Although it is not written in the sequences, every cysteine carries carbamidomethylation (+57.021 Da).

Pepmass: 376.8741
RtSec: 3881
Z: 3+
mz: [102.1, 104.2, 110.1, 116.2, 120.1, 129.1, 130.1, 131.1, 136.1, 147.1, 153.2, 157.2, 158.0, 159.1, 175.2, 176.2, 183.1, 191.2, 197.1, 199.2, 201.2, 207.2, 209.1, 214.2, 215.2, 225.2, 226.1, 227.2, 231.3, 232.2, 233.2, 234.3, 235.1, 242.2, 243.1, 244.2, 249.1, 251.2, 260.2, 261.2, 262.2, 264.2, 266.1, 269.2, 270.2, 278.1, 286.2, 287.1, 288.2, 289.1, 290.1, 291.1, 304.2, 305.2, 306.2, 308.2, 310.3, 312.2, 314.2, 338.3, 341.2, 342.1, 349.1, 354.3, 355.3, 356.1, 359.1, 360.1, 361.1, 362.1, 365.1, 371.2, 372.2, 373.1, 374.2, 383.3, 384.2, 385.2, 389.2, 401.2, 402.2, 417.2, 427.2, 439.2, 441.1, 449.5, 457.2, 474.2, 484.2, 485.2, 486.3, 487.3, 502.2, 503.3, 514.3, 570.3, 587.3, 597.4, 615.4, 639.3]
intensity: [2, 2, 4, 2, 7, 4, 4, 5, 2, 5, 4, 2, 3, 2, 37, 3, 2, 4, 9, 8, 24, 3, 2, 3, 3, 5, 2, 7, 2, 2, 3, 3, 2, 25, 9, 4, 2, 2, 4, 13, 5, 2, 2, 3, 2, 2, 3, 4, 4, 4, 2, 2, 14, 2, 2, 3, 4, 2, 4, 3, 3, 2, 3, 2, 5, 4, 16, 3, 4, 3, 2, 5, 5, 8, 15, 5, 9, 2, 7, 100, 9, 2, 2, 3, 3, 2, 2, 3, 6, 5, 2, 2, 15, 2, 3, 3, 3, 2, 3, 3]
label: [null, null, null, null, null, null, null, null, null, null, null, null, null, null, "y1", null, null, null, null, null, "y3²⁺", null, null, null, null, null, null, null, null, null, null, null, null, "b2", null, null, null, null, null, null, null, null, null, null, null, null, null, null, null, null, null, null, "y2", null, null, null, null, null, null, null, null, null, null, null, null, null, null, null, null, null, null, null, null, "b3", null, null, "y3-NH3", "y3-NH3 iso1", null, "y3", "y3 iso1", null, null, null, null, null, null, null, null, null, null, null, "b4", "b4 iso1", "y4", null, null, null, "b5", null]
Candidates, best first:
1. LQMELIPER [secure, 99%]
Mods: none
Chemical formula: C49H85N13O15S
Mass error: -0.4 ppm
Backbone bonds with an ion: 7 of 8
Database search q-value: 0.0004
Order not shown by the fragments: L1-Q2

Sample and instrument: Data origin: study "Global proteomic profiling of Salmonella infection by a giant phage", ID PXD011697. Sample species: Salmonella phage SPN3US. Sample details: material: cells; medium: M9CA medium with glucose. The sample was digested using trypsin. What were the spectra measured on? Orbitrap Fusion Lumos. Fragment m/z values are accurate only to about 0.5.